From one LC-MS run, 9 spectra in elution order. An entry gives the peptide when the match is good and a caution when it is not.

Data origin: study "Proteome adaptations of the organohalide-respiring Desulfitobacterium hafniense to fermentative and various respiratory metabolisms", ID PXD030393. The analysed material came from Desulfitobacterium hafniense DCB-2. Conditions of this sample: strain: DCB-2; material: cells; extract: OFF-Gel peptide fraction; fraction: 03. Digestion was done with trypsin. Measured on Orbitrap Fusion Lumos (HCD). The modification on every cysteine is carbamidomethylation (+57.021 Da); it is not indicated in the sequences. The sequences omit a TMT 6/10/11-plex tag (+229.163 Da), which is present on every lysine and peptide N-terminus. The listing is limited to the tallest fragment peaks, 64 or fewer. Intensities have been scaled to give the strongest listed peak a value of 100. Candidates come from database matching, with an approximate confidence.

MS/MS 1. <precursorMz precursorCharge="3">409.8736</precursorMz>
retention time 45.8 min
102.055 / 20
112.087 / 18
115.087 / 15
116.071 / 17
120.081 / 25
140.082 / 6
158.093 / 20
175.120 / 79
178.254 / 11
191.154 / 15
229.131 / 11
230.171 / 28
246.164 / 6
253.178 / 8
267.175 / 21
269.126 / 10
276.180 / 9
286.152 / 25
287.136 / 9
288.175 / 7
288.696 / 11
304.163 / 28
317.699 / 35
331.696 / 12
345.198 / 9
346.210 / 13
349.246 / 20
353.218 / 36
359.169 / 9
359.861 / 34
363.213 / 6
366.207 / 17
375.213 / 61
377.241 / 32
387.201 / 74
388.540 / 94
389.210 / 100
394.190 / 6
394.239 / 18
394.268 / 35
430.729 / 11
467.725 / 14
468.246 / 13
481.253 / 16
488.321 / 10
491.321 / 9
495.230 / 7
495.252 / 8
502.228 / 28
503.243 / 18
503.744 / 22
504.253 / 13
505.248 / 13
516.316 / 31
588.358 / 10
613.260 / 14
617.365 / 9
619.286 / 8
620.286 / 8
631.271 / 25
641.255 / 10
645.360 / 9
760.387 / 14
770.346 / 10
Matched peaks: E immonium 102.055 | R-NH3 immonium 112.087 | F immonium 120.081 | y1-NH3 158.093 | y1 175.120 | cleaved tag 230.171 | b2++ 267.175 | y2-H2O 286.152 | y2-NH3 287.136 | y2 304.163 | b3++ 331.696 | a1 349.246 | b1 377.241 | y3-CH4SO 387.201 | precursor-CH4SO+++ 388.540 | b4++ 389.210 | y4-CH4SO 502.228 | b2-NH3 516.316 | y5-CH4SO 631.271 | b3-NH3 645.360 | b4-NH3 760.387
Likeliest peptide: FREDM[Oxidation]ER
Estimated confidence: fairly high, 90%
Also possible: none found
Mass error: +5.9 ppm | Bond coverage: 6 of 6 | Residues whose order the peaks leave open: none

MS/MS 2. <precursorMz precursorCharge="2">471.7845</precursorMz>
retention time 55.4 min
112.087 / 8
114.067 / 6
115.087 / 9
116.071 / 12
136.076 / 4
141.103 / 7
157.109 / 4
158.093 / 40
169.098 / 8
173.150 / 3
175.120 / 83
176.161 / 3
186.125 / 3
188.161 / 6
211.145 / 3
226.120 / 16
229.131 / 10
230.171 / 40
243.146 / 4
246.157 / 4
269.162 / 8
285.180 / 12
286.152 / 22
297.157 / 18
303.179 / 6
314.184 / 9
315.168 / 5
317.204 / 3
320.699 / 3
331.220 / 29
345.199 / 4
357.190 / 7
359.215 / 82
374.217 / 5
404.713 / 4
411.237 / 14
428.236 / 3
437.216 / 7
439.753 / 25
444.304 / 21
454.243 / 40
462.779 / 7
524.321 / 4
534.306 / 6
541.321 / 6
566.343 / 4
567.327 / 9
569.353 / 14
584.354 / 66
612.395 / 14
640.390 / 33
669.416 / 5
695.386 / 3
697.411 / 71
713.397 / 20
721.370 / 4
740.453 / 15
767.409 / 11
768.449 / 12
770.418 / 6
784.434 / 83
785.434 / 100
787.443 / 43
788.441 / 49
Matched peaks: R-NH3 immonium 112.087 | int. PA-CO 141.103 | y1-H2O 157.109 | y1-NH3 158.093 | int. PA 169.098 | y1 175.120 | int. LP 211.145 | int. PAG 226.120 | y2-NH3 229.131 | cleaved tag 230.171 | y2 246.157 | y3-NH3 286.152 | int. PAGA 297.157 | y3 303.179 | a1 331.220 | y4-NH3 357.190 | b1 359.215 | y4 374.217 | a2 444.304 | y5-NH3 454.243 | precursor-H2O++ 462.779 | y6-NH3 567.327 | b3 569.353 | y6 584.354 | a4 612.395 | b4 640.390 | a5 669.416 | b5 697.411 | a6 740.453 | b6 768.449
Likeliest peptide: ELPAGAR
Estimated confidence: low, 60%
Also possible: other (low, 40%)

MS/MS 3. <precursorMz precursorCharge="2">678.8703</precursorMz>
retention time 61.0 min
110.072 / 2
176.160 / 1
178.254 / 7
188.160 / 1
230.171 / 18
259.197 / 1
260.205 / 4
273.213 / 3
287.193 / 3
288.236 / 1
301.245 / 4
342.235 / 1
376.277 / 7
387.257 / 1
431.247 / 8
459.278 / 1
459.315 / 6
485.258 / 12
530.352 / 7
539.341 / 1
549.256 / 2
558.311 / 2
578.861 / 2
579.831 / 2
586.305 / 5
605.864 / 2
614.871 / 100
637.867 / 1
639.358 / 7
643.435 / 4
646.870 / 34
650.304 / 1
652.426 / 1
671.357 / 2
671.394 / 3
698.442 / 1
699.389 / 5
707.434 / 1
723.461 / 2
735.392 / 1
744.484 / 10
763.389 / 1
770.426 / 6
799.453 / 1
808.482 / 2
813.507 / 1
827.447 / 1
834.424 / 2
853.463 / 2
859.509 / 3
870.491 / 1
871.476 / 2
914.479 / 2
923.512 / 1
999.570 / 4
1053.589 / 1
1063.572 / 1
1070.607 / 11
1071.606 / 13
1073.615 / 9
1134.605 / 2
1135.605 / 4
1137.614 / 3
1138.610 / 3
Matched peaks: cleaved tag 230.171 | a1 259.197 | b1 287.193 | y1 376.277 | y2-CH4SO 459.315 | b3-CH4SO 485.258 | y3-CH4SO 530.352 | b3 549.256 | b4-CH4SO 586.305 | y4-CH4SO 643.435 | precursor-CH4SO++ 646.870 | b4 650.304 | b5-CH4SO 699.389 | y4 707.434 | a5 735.392 | y5-CH4SO 744.484 | b5 763.389 | b6-CH4SO 770.426 | y5 808.482 | b6 834.424 | y6-CH4SO 859.509 | y6 923.512
Likeliest peptide: GM[Oxidation]DTLAM[Oxidation]K
Estimated confidence: fairly high, 90%
Also possible: none found
Mass error: +4.9 ppm | Bond coverage: 7 of 7 | Residues whose order the peaks leave open: none

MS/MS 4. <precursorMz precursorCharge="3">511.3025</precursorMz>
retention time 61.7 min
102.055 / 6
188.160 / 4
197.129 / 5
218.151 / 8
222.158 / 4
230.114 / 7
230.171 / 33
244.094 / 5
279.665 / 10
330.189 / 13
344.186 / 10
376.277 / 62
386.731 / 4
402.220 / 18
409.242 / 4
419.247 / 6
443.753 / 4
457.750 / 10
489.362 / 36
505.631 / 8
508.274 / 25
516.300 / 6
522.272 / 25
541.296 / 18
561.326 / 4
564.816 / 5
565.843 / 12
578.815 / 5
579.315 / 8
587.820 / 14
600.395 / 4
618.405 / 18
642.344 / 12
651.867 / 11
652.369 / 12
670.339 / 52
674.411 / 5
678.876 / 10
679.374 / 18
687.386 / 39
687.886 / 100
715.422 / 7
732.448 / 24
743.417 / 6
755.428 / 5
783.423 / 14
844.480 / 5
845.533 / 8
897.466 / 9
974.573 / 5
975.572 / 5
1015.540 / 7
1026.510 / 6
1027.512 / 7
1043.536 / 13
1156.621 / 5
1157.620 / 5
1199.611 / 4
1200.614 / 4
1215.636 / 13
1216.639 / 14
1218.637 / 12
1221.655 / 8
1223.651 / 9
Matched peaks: E immonium 102.055 | cleaved tag 230.171 | int. NE 244.094 | b3++ 279.665 | b4++ 344.186 | y1 376.277 | b2 402.220 | b6++ 457.750 | y2 489.362 | precursor-NH3+++ 505.631 | b7++ 522.272 | b3-NH3 541.296 | y7++ 565.843 | b8++ 578.815 | y3-H2O 600.395 | y3 618.405 | b4-NH3 670.339 | y4-NH3 715.422 | y4 732.448 | b5-NH3 783.423 | y5 845.533 | b6-NH3 897.466 | y6 974.573 | y6 iso1 975.572 | a7 1015.540 | b7-NH3 1026.510 | b7-NH3 iso1 1027.512 | b7 1043.536 | b8 1156.621 | b8 iso1 1157.620
Likeliest peptide: GDREINEIK
Estimated confidence: high, 99%
Also possible: none found
Mass error: +5.6 ppm | Bond coverage: 7 of 8 | Residues whose order the peaks leave open: G1-D2

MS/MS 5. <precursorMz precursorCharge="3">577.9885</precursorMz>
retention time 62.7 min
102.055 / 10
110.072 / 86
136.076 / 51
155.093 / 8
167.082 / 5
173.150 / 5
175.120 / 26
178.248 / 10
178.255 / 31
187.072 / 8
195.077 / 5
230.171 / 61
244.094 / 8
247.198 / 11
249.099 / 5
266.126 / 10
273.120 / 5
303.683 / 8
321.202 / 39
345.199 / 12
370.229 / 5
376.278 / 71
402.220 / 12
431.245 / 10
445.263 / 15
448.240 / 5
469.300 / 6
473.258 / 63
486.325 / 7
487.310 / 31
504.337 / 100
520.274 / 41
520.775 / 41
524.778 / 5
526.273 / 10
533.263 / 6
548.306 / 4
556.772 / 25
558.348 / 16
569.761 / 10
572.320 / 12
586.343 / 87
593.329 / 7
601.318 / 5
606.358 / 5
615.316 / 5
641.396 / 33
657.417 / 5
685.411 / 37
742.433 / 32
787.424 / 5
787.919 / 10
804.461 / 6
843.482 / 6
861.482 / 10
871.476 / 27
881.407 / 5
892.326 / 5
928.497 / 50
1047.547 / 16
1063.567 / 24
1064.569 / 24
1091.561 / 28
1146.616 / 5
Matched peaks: E immonium 102.055 | H immonium 110.072 | Y immonium 136.076 | int. GE 187.072 | cleaved tag 230.171 | int. GEG 244.094 | int. HQ 266.126 | y3++ 321.202 | b1 345.199 | y1 376.278 | b2 402.220 | y5++ 431.245 | a3 445.263 | b3 473.258 | y2-H2O 486.325 | y2-NH3 487.310 | y2 504.337 | a4 558.348 | b4 586.343 | y3 641.396 | a5 657.417 | b5 685.411 | b6 742.433 | y4 804.461 | a7 843.482 | y5 861.482 | b7 871.476 | b8 928.497 | y7 1047.547 | a9 1063.567 | a9 iso1 1064.569 | b9 1091.561 | y8 1146.616
Likeliest peptide: DGAIVGEGYHQK
Estimated confidence: high, 99%
Also possible: none found
Mass error: +4.6 ppm | Bond coverage: 11 of 11 | Residues whose order the peaks leave open: none

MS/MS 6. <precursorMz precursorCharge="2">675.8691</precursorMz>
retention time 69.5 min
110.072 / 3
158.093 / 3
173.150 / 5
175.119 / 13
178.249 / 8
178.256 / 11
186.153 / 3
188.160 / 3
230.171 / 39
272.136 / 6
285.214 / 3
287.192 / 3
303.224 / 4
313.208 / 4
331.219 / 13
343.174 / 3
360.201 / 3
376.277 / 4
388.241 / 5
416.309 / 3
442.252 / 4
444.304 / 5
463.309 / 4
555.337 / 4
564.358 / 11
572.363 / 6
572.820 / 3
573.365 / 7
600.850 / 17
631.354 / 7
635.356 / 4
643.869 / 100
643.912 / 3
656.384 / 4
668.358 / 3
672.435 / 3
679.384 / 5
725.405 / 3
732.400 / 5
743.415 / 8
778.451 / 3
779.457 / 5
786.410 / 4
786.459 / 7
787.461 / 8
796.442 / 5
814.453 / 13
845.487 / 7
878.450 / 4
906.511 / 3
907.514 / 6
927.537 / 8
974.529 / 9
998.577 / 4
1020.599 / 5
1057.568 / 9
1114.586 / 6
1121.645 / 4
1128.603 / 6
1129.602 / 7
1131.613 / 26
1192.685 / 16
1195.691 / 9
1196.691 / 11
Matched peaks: y1-NH3 158.093 | y1 175.119 | cleaved tag 230.171 | y2-NH3 272.136 | y3-NH3 343.174 | y3 360.201 | b2-CH4SO 442.252 | b3-CH4SO 555.337 | y6 631.354 | precursor-CH4SO++ 643.869 | b4-CH4SO 656.384 | y7 732.400 | b5-CH4SO 743.415 | b6-CH4SO 814.453 | y8 845.487 | b6 878.450 | b7-CH4SO 927.537 | y9 974.529 | b8-CH4SO 998.577
Likeliest peptide: M[Oxidation]ELTSAIANR
Estimated confidence: fairly high, 90%
Also possible: none found
Mass error: +4.5 ppm | Bond coverage: 7 of 9 | Residues whose order the peaks leave open: S5-A6, A8-N9
Probable co-eluting peptide: TIQVDTSK/2 at m/z 675.41, with y1 376.277 | b2 444.304 | y2 463.309 | y3 564.358 | b3 572.363 | y4 679.384 | y5 778.451 | b5 786.459 | y6 906.511

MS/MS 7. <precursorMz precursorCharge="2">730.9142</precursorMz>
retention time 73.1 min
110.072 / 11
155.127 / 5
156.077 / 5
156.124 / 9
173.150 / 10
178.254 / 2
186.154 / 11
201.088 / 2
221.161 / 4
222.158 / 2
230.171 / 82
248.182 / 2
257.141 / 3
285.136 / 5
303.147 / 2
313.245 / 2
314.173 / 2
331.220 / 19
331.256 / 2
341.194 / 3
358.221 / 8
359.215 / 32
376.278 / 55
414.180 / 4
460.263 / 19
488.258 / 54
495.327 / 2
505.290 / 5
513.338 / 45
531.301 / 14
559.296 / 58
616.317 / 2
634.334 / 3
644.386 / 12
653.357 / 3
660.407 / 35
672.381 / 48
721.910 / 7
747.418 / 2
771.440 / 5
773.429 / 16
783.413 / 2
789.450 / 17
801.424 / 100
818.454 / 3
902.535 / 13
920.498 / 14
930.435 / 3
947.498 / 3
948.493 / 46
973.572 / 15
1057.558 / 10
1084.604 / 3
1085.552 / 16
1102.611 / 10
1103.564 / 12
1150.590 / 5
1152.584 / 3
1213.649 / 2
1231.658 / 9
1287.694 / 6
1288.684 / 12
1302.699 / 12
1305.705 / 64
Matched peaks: H immonium 110.072 | int. EA 201.088 | cleaved tag 230.171 | int. FH-CO 257.141 | int. FH 285.136 | int. EAL 314.173 | a1 331.220 | b1 359.215 | y1 376.278 | int. EFH 414.180 | a2 460.263 | b2 488.258 | y2-H2O 495.327 | y2 513.338 | a3 531.301 | b3 559.296 | a4 644.386 | y3 660.407 | b4 672.381 | precursor-H2O++ 721.910 | y4-H2O 771.440 | a5 773.429 | b5-H2O 783.413 | y4 789.450 | b5 801.424 | y5 902.535 | a6 920.498 | b6 948.493 | y6 973.572 | a7 1057.558 | y7-H2O 1084.604 | b7 1085.552 | y7 1102.611
Likeliest peptide: EEALEFHK
Estimated confidence: high, 99%
Also possible: none found
Mass error: +4.2 ppm | Bond coverage: 7 of 7 | Residues whose order the peaks leave open: none

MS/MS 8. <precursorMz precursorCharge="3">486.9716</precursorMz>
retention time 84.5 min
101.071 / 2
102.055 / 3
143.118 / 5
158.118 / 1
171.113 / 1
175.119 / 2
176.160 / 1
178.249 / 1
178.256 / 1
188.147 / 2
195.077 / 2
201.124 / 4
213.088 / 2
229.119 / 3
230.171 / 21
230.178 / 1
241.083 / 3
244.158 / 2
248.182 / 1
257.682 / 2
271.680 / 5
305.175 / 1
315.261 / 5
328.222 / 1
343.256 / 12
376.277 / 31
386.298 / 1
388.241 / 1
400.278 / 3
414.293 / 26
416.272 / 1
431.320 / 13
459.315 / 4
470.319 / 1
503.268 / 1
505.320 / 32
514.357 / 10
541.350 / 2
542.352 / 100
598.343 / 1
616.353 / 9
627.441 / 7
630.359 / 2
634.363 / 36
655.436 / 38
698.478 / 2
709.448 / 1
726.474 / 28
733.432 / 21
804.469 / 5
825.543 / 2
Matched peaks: Q immonium 101.071 | E immonium 102.055 | int. AV-CO 143.118 | int. AV 171.113 | int. VE-CO 201.124 | int. VE 229.119 | cleaved tag 230.171 | y2-H2O++ 244.158 | a1 315.261 | b1 343.256 | y1 376.277 | a2 386.298 | b2 414.293 | y2 505.320 | a3 514.357 | b3 542.352 | y3-H2O 616.353 | a4 627.441 | y3 634.363 | b4 655.436 | a5 698.478 | b5-NH3 709.448 | b5 726.474 | y4 733.432 | y5 804.469 | b6 825.543
Likeliest peptide: IAQIAVEEK
Estimated confidence: high, 99%
Also possible: none found
Mass error: +4.8 ppm | Bond coverage: 8 of 8 | Residues whose order the peaks leave open: none

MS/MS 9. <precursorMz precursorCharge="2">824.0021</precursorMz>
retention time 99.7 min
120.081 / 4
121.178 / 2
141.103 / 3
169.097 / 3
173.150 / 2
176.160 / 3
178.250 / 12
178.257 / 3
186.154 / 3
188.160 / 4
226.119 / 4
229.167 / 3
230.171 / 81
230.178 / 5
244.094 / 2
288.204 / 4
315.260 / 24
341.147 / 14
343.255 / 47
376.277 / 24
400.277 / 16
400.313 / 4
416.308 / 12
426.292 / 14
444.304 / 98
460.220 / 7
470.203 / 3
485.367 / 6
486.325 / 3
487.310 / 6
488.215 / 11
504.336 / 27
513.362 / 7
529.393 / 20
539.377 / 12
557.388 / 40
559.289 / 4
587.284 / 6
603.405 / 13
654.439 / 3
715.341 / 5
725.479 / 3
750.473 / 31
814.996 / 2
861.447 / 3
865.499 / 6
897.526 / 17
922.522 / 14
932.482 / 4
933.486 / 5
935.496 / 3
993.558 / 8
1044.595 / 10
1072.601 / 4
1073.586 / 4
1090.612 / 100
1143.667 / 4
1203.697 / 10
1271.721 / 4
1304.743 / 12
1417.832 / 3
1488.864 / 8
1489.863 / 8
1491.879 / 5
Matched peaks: F immonium 120.081 | int. PA-CO 141.103 | int. PA 169.097 | int. PAG 226.119 | cleaved tag 230.171 | int. AGD 244.094 | a1 315.260 | int. PAGD 341.147 | b1 343.255 | y1 376.277 | a2 416.308 | b2-H2O 426.292 | b2 444.304 | y2-H2O 486.325 | y2-NH3 487.310 | int. PAGDF 488.215 | y2 504.336 | a3 529.393 | b3-H2O 539.377 | b3 557.388 | int. PAGDFV 587.284 | y3 603.405 | b4 654.439 | b5 725.479 | y4 750.473 | precursor-H2O++ 814.996 | y5 865.499 | b7 897.526 | y6 922.522 | y7 993.558 | b8 1044.595 | y8-H2O 1072.601 | y8-NH3 1073.586 | y8 1090.612 | b9 1143.667 | y9 1203.697 | b10 1271.721 | y10 1304.743
Likeliest peptide: LTIPAGDFVQK
Estimated confidence: high, 99%
Also possible: none found
Mass error: +5.3 ppm | Bond coverage: 10 of 10 | Residues whose order the peaks leave open: none